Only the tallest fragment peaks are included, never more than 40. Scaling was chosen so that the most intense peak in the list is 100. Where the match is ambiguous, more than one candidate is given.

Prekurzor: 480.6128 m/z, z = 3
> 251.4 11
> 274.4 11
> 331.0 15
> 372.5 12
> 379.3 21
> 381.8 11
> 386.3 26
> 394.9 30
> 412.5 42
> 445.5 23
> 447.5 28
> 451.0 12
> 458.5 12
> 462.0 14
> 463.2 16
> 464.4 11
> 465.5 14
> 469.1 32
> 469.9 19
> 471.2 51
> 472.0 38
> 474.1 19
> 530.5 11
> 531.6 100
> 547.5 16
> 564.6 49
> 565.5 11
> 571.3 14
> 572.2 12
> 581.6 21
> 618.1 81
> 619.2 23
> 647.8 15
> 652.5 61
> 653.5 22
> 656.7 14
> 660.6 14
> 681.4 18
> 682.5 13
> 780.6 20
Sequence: KIHPALQGMFGLK, probability 0.99
PTMs: none
Calculated monoisotopic mass: 1438.8119 Da
Bonds covered: 5 of 12
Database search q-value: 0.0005
From protein: NmrA-like domain-containing protein (SELMODRAFT_269122, D8SSR4)
Protein's organism: Selaginella moellendorffii
Order taken from the database: I2-H3, P4-A5, G8-K13
Peak annotations:
531.6 → y10++
652.5 → y6
394.9 → b7++
447.5 → y8++
653.5 → y6 M+1
379.3 → b3
780.6 → y7
547.5 → b5
331.0 → b6++
656.7 → y12++
660.6 → b6
274.4 → b5++
530.5 → b5-NH3

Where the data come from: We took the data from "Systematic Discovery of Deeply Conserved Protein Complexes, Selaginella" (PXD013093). The sample is from Selaginella moellendorffii. Experimental condition: run type: fraction series; material: green tissue; extract: native protein extract, size exclusion chromatography; fraction: SEC fraction 26. The proteins were cleaved with trypsin. Spectra from Orbitrap Fusion Lumos. Fragment masses are of low resolution, good to about 0.5 m/z.